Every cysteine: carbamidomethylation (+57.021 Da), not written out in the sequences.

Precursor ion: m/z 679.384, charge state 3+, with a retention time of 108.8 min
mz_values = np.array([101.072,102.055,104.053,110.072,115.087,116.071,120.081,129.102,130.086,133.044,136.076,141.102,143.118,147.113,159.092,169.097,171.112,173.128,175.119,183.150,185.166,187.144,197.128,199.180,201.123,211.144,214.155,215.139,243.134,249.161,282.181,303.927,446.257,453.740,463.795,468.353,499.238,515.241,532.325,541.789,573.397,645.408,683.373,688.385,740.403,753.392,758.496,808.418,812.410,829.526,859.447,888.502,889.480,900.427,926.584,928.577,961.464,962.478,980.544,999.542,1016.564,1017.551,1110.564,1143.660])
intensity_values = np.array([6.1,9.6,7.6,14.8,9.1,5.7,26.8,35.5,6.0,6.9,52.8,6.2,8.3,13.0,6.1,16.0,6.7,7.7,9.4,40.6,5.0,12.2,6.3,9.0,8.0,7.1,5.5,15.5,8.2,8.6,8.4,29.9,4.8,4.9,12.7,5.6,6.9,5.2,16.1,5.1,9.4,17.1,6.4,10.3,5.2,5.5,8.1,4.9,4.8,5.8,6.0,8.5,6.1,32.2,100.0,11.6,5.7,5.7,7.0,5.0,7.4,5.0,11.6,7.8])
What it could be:
#1 KQEPSLGCPIPAILFLPR - firm, 99%
PTMs: only the fixed ones | Chemical formula: C94H154N24O24S | Intensity explained: 37% | Source protein: C-C motif chemokine 21b (Ccl21b, P86792) | Protein positions: 50-67 | Protein's organism: Mus musculus
Explained peaks: 926.584 -> y8 | 900.427 -> b8 | 120.081 -> imm F | 645.408 -> y5 | 532.325 -> y4 | 463.795 -> y8^2 | 1110.564 -> b10 | 102.055 -> imm E | 175.119 -> y1 | 282.181 -> internal IPA | 758.496 -> y6 | 499.238 -> b9^2 | 133.044 -> imm C(cam) | 683.373 -> b6 | 101.072 -> imm Q | 829.526 -> y7

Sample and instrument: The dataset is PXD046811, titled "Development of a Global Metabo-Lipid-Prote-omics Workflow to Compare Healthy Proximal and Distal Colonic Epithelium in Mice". Organism of origin: Mus musculus. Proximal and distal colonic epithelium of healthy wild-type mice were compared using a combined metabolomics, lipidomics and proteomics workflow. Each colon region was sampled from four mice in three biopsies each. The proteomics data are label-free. Experimental condition: genotype: wild type; health: healthy. The protein sample was treated with trypsin for digestion. Mass spectrometer Q Exactive HF-X, fragmentation HCD.